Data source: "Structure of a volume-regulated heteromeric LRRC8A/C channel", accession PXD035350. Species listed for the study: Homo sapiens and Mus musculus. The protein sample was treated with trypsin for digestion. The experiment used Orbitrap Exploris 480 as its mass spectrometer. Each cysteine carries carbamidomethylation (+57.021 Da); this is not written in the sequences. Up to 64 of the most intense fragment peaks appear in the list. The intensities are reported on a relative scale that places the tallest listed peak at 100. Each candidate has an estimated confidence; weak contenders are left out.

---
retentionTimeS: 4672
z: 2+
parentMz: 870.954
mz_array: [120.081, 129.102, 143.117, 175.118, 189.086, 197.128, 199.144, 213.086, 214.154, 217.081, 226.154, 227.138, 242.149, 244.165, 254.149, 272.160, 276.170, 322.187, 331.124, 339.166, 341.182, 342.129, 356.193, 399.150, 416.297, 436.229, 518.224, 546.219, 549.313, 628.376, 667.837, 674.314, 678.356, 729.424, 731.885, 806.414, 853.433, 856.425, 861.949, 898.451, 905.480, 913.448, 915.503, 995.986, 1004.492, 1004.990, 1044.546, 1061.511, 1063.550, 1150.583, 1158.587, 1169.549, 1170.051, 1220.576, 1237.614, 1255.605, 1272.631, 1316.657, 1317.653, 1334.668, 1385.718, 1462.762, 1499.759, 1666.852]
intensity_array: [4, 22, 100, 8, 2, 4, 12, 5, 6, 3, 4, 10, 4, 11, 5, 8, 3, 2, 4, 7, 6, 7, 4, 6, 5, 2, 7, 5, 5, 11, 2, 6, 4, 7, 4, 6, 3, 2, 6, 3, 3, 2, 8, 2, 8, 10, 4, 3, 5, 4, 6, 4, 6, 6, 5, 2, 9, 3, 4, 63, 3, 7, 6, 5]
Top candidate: QLNLNNEWTPDKLR (prob. 99%)
Modifications: none; Formula: C76H121N23O24; Share of listed intensity explained: 19%; Bonds covered: 10 of 13; Measured neutral mass: 1739.893 Da
Peak labels: {"175.118": "y1", "416.297": "y3", "628.376": "y5", "729.424": "y6", "915.503": "y7", "1044.546": "y8", "1158.587": "y9", "1272.631": "y10", "1385.718": "y11", "1499.759": "y12", "242.149": "b2", "356.193": "b3", "1255.605": "y10-NH3", "339.166": "b3-NH3", "214.154": "a2", "861.949": "precursor-H2O^2"}